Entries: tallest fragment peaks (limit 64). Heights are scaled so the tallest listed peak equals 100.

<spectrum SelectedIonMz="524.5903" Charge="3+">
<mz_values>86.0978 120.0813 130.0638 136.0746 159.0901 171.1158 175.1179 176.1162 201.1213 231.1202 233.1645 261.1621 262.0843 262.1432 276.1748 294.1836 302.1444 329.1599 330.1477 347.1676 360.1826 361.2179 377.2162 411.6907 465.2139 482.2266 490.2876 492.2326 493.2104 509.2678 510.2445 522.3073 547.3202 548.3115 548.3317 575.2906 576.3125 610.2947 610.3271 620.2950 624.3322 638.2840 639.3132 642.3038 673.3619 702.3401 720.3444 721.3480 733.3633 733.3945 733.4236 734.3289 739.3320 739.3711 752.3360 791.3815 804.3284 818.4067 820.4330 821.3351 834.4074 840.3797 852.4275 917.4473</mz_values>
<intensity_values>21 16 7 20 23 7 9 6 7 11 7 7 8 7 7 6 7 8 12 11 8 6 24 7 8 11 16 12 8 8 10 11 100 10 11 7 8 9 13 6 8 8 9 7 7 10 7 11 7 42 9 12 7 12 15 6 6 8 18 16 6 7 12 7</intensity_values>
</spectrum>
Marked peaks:
m/z 86.10: immonium L/I
m/z 120.08: immonium F
m/z 136.07: immonium Y
m/z 159.09: immonium W
m/z 175.12: y1
m/z 329.16: b3-H2O
m/z 330.15: b3-NH3
m/z 347.17: b3
m/z 360.18: y3-NH3
m/z 377.22: y3
m/z 492.23: b4-H2O
m/z 493.21: b4-NH3
m/z 510.24: b4
m/z 547.32: y5
m/z 610.29: a5
m/z 620.30: b5-H2O
m/z 638.28: b5
m/z 733.39: y6
m/z 734.33: b6-H2O
m/z 752.34: b6
m/z 820.43: y7
m/z 917.45: y8-NH3
Ranking:
  QFAYQNSWGLTTR (confident)
Molecular formula: C71H102N20O21
Precursor error: -2.4 ppm
Intensity explained: 53%
Cleavages seen: 8 of 12
Observed mass: 1570.749 Da
Order taken from the database: Q1-A3, G9-L10

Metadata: The sample was taken from Homo sapiens. Deep one-shot shotgun proteome profiling of an adult human dermal fibroblast cell line using a two-meter monolithic silica C18 capillary column without prefractionation. Triplicate measurements were merged to build a customised protein database for a project on iPS cells. Enzymatic digestion was performed using trypsin. Instrument: TripleTOF 5600.